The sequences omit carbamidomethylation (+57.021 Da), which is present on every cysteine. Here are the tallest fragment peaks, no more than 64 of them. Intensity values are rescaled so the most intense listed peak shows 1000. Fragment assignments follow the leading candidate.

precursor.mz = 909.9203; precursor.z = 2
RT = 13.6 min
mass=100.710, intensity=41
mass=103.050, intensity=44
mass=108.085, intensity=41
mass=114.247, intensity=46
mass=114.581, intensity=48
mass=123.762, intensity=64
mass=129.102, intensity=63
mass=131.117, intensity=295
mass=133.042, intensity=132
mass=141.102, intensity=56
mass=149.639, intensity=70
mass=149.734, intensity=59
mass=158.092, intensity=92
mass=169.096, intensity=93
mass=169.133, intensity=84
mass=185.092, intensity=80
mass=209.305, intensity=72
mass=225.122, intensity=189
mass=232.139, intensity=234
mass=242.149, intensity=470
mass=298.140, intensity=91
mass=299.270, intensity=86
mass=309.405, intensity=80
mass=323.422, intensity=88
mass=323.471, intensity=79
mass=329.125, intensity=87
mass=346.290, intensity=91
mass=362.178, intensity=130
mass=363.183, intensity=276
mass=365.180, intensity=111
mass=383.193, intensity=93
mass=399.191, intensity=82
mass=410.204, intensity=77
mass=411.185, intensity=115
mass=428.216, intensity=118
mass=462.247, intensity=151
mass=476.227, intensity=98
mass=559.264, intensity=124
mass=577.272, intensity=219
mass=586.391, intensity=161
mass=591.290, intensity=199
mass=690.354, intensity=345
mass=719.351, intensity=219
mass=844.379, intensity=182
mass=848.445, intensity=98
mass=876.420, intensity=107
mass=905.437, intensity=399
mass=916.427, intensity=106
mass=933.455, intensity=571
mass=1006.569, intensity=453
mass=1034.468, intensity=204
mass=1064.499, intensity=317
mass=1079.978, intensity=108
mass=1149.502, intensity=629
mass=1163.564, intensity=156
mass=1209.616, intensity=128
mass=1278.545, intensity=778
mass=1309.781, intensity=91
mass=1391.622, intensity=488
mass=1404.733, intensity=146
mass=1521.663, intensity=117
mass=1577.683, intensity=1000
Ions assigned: 158.092: y1-17, 225.122: b2-17, 232.139: y2, 242.149: b2, 363.183: y3, 410.204: b4-18, 411.185: b4-17, 428.216: b4, 462.247: y4, 591.290: y5, 719.351: y6, 844.379: y14-18^2+, 905.437: y7, 1034.468: y8, 1149.502: y9, 1278.545: y10, 1391.622: y11, 1577.683: y13
Proposed peptide: LQGELEDEWQEVMGR (0.99)
Mods: none
Formula: C77H119N21O28S
Precursor mass error: +0.3 ppm
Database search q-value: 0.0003
Neutral mass: 1817.826 Da
Stretches of unproven order: L1-Q2, G3-E4, G14-R15

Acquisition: Digestion was done with trypsin. Instrument | Orbitrap Fusion Lumos.